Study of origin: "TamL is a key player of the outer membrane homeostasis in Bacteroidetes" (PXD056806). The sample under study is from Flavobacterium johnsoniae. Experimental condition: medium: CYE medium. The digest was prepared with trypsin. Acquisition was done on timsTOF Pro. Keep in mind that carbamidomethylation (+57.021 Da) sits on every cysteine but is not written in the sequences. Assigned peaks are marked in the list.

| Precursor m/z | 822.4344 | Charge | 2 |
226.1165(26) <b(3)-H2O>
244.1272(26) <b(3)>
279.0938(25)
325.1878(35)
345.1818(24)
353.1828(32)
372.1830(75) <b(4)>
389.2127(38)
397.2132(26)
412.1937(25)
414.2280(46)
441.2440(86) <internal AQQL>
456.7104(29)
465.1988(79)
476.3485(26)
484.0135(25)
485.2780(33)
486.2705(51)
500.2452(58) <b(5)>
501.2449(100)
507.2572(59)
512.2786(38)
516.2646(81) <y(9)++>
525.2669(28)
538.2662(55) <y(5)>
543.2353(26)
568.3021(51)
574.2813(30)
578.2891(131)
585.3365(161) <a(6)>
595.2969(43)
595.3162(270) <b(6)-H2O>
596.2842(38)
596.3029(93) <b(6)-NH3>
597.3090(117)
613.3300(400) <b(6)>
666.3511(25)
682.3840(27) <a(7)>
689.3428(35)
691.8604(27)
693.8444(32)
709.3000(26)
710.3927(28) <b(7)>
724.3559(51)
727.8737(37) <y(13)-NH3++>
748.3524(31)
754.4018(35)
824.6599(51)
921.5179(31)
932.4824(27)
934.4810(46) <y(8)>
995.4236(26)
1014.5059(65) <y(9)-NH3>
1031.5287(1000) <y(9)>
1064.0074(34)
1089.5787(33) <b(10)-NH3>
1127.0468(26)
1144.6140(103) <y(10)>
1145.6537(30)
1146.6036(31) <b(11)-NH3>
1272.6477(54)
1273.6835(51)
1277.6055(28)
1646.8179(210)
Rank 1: ATAQQLPPLWGNYGK 90%
Calculated mass: 1642.8467 Da; Backbone bonds with an ion: 6 of 14; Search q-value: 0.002; Protein match: Outer membrane protein, cobalt-zinc-cadmium efflux system (SAMN05444388_10747, A0A1M5QJG1); Organism: Flavobacterium johnsoniae; Stretches of unproven order: A1-A3, P8-W10, G11-K15